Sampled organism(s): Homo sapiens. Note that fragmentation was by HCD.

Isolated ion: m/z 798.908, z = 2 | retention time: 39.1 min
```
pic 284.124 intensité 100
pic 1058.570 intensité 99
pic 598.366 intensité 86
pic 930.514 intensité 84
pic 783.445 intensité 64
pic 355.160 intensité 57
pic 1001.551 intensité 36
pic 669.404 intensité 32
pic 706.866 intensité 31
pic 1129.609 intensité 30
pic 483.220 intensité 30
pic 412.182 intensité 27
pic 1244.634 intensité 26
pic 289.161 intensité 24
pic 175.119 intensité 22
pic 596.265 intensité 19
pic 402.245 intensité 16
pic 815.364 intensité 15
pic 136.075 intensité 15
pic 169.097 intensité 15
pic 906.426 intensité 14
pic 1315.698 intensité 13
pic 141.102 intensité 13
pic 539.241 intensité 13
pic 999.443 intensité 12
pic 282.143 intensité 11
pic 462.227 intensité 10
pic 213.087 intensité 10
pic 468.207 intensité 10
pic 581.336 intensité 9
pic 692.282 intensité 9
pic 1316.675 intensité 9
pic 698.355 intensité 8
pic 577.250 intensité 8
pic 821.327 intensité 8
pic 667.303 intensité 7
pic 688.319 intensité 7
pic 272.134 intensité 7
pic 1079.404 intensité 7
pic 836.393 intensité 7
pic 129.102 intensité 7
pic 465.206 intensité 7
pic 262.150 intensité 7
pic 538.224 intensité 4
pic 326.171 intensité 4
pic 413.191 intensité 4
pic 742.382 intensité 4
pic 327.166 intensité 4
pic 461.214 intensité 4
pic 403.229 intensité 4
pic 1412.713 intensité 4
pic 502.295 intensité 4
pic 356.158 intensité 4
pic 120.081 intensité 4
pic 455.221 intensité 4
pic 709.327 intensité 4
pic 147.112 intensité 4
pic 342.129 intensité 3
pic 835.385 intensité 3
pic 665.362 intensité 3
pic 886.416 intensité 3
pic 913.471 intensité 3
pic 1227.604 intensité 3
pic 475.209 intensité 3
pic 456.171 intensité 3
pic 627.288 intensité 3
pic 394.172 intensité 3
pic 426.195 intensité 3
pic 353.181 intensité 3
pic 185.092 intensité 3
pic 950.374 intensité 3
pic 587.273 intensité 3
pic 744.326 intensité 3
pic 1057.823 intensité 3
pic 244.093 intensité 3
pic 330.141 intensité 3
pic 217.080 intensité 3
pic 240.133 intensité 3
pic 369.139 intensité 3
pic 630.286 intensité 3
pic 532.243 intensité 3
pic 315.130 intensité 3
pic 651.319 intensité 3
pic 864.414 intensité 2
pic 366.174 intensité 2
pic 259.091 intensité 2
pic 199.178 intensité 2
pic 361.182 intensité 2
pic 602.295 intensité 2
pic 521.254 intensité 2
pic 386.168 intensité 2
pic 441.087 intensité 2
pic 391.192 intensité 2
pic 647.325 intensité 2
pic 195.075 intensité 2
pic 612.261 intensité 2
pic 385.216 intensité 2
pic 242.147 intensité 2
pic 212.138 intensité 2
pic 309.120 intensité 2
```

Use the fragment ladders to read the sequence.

A precursor at m/z 798.908 with charge 2+ means a neutral mass of 1595.801 Da.

In the y series, reading runs from the C-terminus and begins at water plus a proton (19.018):
y1 175.119: +156.101 = R
y2 289.161: +114.042 = N
y3 402.245: +113.084 = L/I
y5 598.366: +196.121 = a gap that fits P + V (order open)
y6 669.404: +71.038 = A
y7 783.445: +114.041 = N
y8 930.514: +147.069 = F
y9 1001.551: +71.037 = A
y10 1058.570: +57.019 = G
y11 1129.609: +71.039 = A
y12 1244.634: +115.025 = D
y14 1412.713: +168.079 = a gap that fits A + P (order open)
How far from the last y ion to MH+? 184.10 = a gap that fits P + S (order open)

b ions, from the N-terminus, starting at a proton (1.007):
b2 185.092: +184.085 = a gap that fits P + S (order open)
b3 282.143: +97.051 = P
b4 353.181: +71.038 = A
b5 468.207: +115.026 = D
b6 539.241: +71.034 = A
b7 596.265: +57.024 = G
b8 667.303: +71.038 = A
b? 999.443: +332.140 = a stretch of undetermined residues

That gives [184.085 Da]PADAGAFNA[196.121 Da]LNR; these steps do not settle the rest. Each L may be isoleucine.

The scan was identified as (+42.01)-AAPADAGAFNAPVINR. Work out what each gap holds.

(+42.01)-AA accounts for the 184.085 gap (calc. 184.085).
PV accounts for the 196.121 gap (calc. 196.121).
The peptide's calculated mass is 1595.806 Da.

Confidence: 99%
Identified fragments: immonium F 120.081; int AP-CO 141.102; int AP 169.097; y1 175.119; b2 185.092; int APA 240.133; int DAG 244.093; y2-NH3 272.134; b3 282.143; int PAD 284.124; y2 289.161; int ADAG 315.130; b4 353.181; int APAD 355.160; y3-NH3 385.216; y3 402.245; int PADAG 412.182; b5 468.207; int PADAGA 483.220; b6 539.241; y5-NH3 581.336; b7 596.265; y5 598.366; b8 667.303; y6 669.404; y14-NH3^2 698.355; y14^2 706.866; y15^2 742.382; y7 783.445; y8 930.514; b11 999.443; y9 1001.551; y10 1058.570; y11 1129.609; y12-NH3 1227.604; y12 1244.634; y14 1412.713